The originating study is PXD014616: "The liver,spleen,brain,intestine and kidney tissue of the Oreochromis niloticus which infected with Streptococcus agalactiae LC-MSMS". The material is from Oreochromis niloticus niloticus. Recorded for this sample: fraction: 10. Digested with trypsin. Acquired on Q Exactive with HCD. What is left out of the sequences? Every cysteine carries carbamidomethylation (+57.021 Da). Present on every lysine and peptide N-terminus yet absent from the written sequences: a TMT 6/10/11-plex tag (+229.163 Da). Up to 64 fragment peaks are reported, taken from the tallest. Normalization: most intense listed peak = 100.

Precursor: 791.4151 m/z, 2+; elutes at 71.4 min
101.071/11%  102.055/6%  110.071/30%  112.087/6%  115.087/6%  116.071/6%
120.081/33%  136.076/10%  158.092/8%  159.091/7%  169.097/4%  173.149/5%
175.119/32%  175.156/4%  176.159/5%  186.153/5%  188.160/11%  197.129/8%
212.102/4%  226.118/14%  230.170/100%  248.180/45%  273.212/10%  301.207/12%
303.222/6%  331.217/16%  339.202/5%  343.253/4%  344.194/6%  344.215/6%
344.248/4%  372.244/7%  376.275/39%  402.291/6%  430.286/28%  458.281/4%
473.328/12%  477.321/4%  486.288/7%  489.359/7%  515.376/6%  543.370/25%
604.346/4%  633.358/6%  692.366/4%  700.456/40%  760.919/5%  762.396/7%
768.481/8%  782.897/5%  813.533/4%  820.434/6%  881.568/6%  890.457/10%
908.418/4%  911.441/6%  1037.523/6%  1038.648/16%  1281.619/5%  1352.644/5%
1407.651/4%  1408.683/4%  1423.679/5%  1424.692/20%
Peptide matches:
  AANFEQFLQER (99%)
Mods: only the fixed ones; Formula: C68[13C]4H109N18[15N]O21; Calculated mass: 1580.8150 Da; Mass error: +0.4 ppm; Matched intensity: 38%; Bond coverage: 8 of 10; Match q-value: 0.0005; From protein: Large ribosomal subunit protein eL22 (LOC100699599, A0A669CR21); Location: 52-62; Order not shown by the fragments: L8-E10
Marked peaks: 101.071 (imm Q) | 102.055 (imm E) | 112.087 (imm R-NH3) | 120.081 (imm F) | 158.092 (y1-NH3) | 175.119 (y1) | 230.170 (tag ion) | 273.212 (a1) | 301.207 (b1) | 344.248 (a2) | 372.244 (b2) | 486.288 (b3) | 633.358 (b4) | 692.366 (y5) | 762.396 (b5) | 782.897 (p-NH3 2+) | 820.434 (y6) | 890.457 (b6) | 1037.523 (b7) | 1281.619 (y10)